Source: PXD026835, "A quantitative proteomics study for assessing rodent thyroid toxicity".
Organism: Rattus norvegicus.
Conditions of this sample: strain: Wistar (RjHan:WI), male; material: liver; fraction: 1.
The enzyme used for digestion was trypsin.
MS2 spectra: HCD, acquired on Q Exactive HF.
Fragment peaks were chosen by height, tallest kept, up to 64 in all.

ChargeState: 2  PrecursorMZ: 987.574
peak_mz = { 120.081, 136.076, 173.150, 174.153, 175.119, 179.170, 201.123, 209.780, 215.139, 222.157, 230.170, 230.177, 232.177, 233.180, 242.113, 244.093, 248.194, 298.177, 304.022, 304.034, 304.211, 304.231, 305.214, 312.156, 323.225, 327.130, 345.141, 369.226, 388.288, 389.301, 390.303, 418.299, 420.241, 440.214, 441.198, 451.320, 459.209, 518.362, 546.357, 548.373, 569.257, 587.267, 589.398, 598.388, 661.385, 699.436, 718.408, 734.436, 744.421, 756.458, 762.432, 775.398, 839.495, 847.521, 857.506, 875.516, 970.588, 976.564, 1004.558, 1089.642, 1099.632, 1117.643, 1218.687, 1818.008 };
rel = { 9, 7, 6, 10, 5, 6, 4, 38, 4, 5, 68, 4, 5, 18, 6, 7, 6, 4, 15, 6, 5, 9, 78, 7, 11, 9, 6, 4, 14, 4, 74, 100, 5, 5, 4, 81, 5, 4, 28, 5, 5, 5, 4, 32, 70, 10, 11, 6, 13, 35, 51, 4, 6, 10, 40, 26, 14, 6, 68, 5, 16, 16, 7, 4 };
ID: [TMTpro]-IQDTIEITGTFK[TMTpro]
ID confidence: firm
Close rivals: n/a
PTMs: a TMTpro tag on the N-terminus and a TMTpro tag on K12
Calculated monoisotopic mass: 1973.1330 Da
Share of listed intensity explained: 73%
Cleavages seen: 11 of 11
Residues the ladder does not order: none
Fragment matches: 120.08 F immonium, 215.14 int TI, 244.09 int QD, 305.21 cleaved tag, 327.13 int QDT-H2O, 345.14 int QDT, 390.30 a1, 418.30 b1, 451.32 y1, 459.21 int DTIE, 518.36 a2, 546.36 b2, 598.39 y2, 661.39 b3, 699.44 y3, 734.44 a4, 744.42 b4-H2O, 756.46 y4, 762.43 b4, 839.50 y5-H2O, 847.52 a5, 857.51 y5, 875.52 b5, 970.59 y6, 976.56 a6, 1004.56 b6, 1089.64 a7, 1099.63 y7, 1117.64 b7, 1218.69 b8